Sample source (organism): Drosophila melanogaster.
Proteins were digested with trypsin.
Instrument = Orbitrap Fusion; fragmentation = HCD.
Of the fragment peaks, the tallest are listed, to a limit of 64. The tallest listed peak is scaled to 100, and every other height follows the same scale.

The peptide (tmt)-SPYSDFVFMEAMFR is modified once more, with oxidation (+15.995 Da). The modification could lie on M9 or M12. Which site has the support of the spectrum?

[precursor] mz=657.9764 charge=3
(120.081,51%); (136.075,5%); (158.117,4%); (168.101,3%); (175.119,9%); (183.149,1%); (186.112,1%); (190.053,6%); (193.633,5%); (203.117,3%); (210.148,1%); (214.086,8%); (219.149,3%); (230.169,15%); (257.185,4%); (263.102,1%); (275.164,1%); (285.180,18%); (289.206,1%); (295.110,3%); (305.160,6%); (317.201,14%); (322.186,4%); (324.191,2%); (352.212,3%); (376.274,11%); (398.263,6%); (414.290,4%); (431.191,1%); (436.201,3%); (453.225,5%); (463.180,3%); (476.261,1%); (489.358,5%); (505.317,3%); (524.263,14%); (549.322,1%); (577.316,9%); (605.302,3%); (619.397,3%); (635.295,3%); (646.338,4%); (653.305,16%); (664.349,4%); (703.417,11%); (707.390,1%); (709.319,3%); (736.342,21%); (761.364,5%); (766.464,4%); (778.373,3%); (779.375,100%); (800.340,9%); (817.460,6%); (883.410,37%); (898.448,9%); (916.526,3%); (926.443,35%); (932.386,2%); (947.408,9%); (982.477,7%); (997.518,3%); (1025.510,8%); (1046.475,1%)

When tested against y3 at 453.225, y4 at 524.263 and y5 at 653.305, the placement at M9 holds and the placement at M12 does not. The location is M9: (tmt)-SPYSDFVFM(ox)EAMFR.

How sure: very strong, 99%
Assignments:
175.119 y1
322.186 y2
453.225 y3
524.263 y4
653.305 y5
800.340 y6
947.408 y7
1046.475 y8
317.201 b1
577.316 b3
664.349 b4
779.375 b5
926.443 b6
1025.510 b7
305.160 y2-NH3
436.201 y3-NH3
635.295 y5-H2O
736.342 y6-CH4SO
883.410 y7-CH4SO
982.477 y8-CH4SO
646.338 b4-H2O
761.364 b5-H2O
289.206 a1
549.322 a3
898.448 a6
997.518 a7
263.102 DF internal
295.110 FM(ox) internal
463.180 PYSD internal
709.319 PYSDFV internal
120.081 imm(F)
136.075 imm(Y)
230.169 intact tag